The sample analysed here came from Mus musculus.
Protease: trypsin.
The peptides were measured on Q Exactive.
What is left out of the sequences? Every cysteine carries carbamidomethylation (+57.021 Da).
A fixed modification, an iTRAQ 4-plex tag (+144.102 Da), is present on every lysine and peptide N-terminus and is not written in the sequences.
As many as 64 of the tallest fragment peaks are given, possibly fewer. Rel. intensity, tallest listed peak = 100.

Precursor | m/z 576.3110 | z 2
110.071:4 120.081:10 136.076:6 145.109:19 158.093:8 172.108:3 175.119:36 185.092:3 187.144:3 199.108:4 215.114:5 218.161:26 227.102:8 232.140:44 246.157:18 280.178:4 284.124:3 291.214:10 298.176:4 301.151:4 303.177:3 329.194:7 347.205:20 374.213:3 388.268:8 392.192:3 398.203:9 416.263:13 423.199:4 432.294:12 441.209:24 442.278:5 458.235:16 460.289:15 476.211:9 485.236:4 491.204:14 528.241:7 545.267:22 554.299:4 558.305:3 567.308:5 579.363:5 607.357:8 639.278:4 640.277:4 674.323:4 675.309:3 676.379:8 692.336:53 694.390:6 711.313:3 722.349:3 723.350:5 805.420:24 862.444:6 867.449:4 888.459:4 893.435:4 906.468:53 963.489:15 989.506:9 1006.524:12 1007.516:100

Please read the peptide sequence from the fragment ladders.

Precursor at m/z 576.3110 and 2+, hence neutral mass 1150.607 Da.

y ladder, read from the C-terminal end, beginning with water plus a proton (19.018):
y1 175.119: +156.101 = R
y2 232.140: +57.021 = G
y4 458.235: +226.095 = a gap, perhaps E + P
y5 545.267: +87.032 = S
y6 692.336: +147.069 = F
y7 805.420: +113.084 = L/I
y8 906.468: +101.048 = T
Gap from the last y ion to MH+: 245.15 = T with the terminal +144.10

b ions: N-terminus first, starting mass one proton (1.007):
b1 246.157: +245.150 = T with the terminal +144.10
b2 347.205: +101.048 = T
b3 460.289: +113.084 = L/I
b4 607.357: +147.068 = F
b5 694.390: +87.033 = S

That gives TTLFS(226.095 Da)GR; these steps do not settle the rest. Each L may be isoleucine.

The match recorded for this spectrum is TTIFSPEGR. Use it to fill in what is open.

226.095 = PE (calculated 226.095)
Its calculated mass is 1150.610 Da, and the precursor gives 1150.607.

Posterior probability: 99%
Identified fragments: y1 +R at 175.12, y2 +G at 232.14, y4 +PE at 458.24, y5 +S at 545.27, y6 +F at 692.34, y7 +I at 805.42, y8 +T at 906.47, b1 +T at 246.16, b2 +T at 347.21, b3 +I at 460.29, b4 +F at 607.36, b5 +S at 694.39, y1-17 at 158.09, y2-17 at 215.11, y4-17 at 441.21, y5-17 at 528.24, y6-18 at 674.32, y6-17 at 675.31, y8-18 at 888.46, b2-18 at 329.19, b3-18 at 442.28, b5-18 at 676.38, a1 at 218.16, a3 at 432.29, a4 at 579.36, p-18^2 at 567.31, internal SP at 185.09, internal PE-28 at 199.11, internal PE at 227.10, internal PEG at 284.12, immonium F at 120.08, whole tag at 145.11